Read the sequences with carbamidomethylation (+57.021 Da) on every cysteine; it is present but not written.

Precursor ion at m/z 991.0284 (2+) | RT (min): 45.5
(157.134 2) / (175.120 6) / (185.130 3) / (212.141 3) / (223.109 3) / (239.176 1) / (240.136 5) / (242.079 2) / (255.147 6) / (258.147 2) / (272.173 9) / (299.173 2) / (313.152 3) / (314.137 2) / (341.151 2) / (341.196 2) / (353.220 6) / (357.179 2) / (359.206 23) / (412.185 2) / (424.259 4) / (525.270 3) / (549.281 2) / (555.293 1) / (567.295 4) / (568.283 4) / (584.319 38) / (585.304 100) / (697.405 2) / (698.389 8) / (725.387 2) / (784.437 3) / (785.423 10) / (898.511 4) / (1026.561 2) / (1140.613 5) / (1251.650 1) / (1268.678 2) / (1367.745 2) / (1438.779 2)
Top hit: GDSVALAVQNQLSIPQ[Deamidated]SPR
Confidence: 0.99
Modified residues: deamidation on Q16
Theoretical neutral mass: 1980.0276 Da
Share of listed intensity explained: 75%
Backbone bonds with an ion: 12 of 18
Source protein: Serine/threonine-protein kinase 16 (STK16, O75716)
Protein positions: 242-260
Organism: Homo sapiens
Neutral mass: 1980.042 Da
Order not shown by the fragments: G1-L6, P15-Q16
Identified fragments: 157.134 (AL-CO internal) | 175.120 (y1) | 185.130 (AL internal) | 240.136 (SVA-H2O internal) | 242.079 (b3-H2O) | 255.147 (y2-NH3) | 258.147 (SVA internal) | 272.173 (y2) | 299.173 (AVQ internal) | 314.137 (PQ[Deamidated]S internal) | 341.151 (b4-H2O) | 341.196 (y3-H2O) | 359.206 (y3) | 412.185 (b5-H2O) | 525.270 (b6-H2O) | 567.295 (y5-H2O) | 568.283 (y5-NH3) | 585.304 (y5) | 698.389 (y6) | 785.423 (y7) | 898.511 (y8) | 1026.561 (y9) | 1140.613 (y10) | 1251.650 (y11-NH3) | 1268.678 (y11) | 1367.745 (y12) | 1438.779 (y13)

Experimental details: The sample derives from Homo sapiens. The proteins underwent trypsin digestion. Spectra were acquired by HCD fragmentation.